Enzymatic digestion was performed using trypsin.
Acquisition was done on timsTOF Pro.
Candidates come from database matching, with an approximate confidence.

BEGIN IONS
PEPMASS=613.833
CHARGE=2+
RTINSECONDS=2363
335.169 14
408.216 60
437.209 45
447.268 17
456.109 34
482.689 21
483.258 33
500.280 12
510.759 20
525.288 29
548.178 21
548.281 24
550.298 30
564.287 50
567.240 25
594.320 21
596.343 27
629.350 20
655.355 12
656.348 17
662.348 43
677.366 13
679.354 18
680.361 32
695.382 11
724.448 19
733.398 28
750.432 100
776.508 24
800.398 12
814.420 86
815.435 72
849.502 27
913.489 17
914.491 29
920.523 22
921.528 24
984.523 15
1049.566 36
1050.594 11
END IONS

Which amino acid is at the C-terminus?
R = arginine.

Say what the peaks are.
y4-CH4SO at 500.28, y9-H2O++ at 548.28, b5 at 550.30, y4 at 564.29, y5 at 677.37, y6 at 814.42, y7 at 913.49, y8-CH4SO at 920.52, y8-CH4SO 13C at 921.53, y8 at 984.52, y9-CH4SO at 1049.57

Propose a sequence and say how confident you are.
IEAVHLLM(+15.99)ER (very high, 99%)

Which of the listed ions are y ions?
y4, y5, y6, y7 and y8.

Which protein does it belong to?
SMB domain-containing protein (A0A8K9X9H5, Oncorhynchus mykiss), residues 409 to 418 (shared; other genes: 13).

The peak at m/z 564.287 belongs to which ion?
The m/z 564.287 peak is y4, meaning the last 4 residues (LMER), charge 1+.

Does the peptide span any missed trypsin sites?
Missed sites: 0.